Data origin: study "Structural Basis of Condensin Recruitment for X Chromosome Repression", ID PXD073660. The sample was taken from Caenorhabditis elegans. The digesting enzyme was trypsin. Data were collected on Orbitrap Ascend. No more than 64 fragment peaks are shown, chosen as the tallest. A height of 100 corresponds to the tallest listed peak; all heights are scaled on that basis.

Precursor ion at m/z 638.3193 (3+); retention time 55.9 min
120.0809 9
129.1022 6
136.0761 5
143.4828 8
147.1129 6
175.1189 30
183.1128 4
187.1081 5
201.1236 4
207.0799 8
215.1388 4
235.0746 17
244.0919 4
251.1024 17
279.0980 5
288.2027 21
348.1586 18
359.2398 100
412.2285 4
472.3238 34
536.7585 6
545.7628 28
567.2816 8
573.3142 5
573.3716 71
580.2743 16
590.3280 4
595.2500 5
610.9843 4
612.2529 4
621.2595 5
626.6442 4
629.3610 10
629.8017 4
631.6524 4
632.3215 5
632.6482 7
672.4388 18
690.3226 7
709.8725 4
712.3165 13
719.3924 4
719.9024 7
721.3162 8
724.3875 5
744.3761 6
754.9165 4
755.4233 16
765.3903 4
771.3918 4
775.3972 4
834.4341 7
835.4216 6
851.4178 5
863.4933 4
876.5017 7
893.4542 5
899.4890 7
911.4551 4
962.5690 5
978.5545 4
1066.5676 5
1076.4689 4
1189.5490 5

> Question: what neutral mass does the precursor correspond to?
Subtract 1.00728 from the m/z and multiply the result by 3: 1911.936 Da.

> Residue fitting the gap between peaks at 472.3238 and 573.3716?
Delta = 101.0478; match: threonine (T) (residue mass 101.0477).

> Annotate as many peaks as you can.
175.12 is y1; 288.20 is y2; 359.24 is y3; 472.32 is y4; 573.37 is y5; 672.44 is y6; 1066.57 is y9; 590.33 is y10²⁺; 235.07 is b2; 348.16 is b3; 545.76 is b9²⁺; 621.26 is b10²⁺; 721.32 is b12²⁺; 709.87 is y12-H2O²⁺; 536.76 is b9-H2O²⁺; 612.25 is b10-H2O²⁺; 712.32 is b12-H2O²⁺; 207.08 is a2; 632.32 is precursor-H2O³⁺; 632.65 is precursor-NH3³⁺; 183.11 is internal SI-H2O; 201.12 is internal SI; 215.14 is internal TI

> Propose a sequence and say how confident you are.
M(+15.99)SIEQELSRC(+47.98)VTIALR
Est. probability: 0.90
Also possible: none close

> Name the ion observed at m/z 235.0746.
m/z 235.0746 corresponds to b2, i.e. the first 2 residues (MS), charge 1+.

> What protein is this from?
Condensin complex subunit 1 (dpy-28, Q9U2M1), residues 691 to 706.